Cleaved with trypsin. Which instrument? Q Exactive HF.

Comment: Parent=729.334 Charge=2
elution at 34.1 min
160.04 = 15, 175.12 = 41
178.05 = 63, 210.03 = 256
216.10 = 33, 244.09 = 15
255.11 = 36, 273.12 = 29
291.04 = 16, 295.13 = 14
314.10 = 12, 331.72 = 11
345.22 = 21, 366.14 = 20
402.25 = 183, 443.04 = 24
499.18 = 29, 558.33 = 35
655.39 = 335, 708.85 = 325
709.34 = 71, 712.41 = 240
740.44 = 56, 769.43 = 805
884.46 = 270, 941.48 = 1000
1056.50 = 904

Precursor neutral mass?
1456.653 Da [(m/z − 1.00728) × 2].

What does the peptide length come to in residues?
Peptide length = 16 residues.

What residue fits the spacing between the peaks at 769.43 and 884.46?
The step is 115.03; asparagine (N) with deamidation has residue mass 115.03 and matches it.

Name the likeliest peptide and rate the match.
#1 EGSQDGN(+0.98)GGPGVGGLR, probability 0.99

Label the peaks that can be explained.
175.12 -> y1, 216.10 -> internal SQ, 244.09 -> internal QD, 255.11 -> internal GSQ-H2O, 273.12 -> internal GSQ, 345.22 -> y3, 402.25 -> y4, 499.18 -> b5-H2O, 558.33 -> y6, 655.39 -> y7, 712.41 -> y8, 769.43 -> y9, 884.46 -> y10, 941.48 -> y11, 1056.50 -> y12

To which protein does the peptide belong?
AB hydrolase-1 domain-containing protein (CHLRE_12g489200v5, A0A2K3D289), residues 597 to 612.

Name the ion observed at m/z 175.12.
That peak, m/z 175.12, is y1: the last residue (R), charge 1+.